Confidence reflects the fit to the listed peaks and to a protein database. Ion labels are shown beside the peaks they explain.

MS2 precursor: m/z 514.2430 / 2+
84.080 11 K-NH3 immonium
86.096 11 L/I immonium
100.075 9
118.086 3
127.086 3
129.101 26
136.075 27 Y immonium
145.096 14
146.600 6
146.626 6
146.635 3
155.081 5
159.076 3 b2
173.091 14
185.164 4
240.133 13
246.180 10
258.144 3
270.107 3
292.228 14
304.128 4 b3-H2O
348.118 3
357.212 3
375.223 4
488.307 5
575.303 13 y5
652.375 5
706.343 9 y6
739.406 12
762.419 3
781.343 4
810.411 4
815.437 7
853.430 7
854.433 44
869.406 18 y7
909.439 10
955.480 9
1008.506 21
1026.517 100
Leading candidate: GTYMGEEKL, 0.90
Error: +2.2 ppm
Share of listed intensity explained: 20%
From protein: Exosome complex component RRP4 (EXOSC2, Q13868)
Residues: 44-52
Protein's organism: Homo sapiens
Measured neutral mass: 1026.471 Da

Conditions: The sample was obtained from Homo sapiens. Sample details: run type: fraction series; strain: SK-N-MC expressing HLA-A*02:01; material: cells; health: Ewing sarcoma; treatment: untreated; extract: HLA class I peptides (bb7.2 immunoprecipitation); fraction: 5. Protease treatment was omitted before the peptides were measured. Run on Orbitrap Fusion.